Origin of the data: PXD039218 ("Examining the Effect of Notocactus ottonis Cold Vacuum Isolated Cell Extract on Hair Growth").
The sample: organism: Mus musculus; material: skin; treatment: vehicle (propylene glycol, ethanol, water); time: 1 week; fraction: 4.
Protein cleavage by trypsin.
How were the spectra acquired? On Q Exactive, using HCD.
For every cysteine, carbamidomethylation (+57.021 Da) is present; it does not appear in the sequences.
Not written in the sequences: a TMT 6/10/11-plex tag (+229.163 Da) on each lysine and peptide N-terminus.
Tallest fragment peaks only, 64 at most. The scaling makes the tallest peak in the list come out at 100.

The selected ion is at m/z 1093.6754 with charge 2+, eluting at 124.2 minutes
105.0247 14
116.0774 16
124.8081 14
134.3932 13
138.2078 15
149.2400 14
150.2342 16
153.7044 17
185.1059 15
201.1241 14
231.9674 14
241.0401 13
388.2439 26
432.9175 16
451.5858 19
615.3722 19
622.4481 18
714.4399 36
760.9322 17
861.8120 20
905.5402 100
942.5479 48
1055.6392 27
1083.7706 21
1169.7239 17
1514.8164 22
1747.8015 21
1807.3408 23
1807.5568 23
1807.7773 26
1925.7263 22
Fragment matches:
905.5402,y6
388.2439,b2 +AS
615.3722,b4 +IN
714.4399,b5 +V
942.5479,b7 +LD
1055.6392,b8 +L
Interpretation: ASINVLDLIIPPSFTK
Probability correct: 90%
Elemental formula: C97[13C]8H174N20[15N]2O27
Precursor error: +10.7 ppm
Matched intensity: 37%
Bond coverage: 6 of 15
Protein match: Titin (Ttn, A2ASS6)
Measured neutral mass: 2185.336 Da
Stretches of unproven order: A1-S2, I3-N4, L6-D7, P11-K16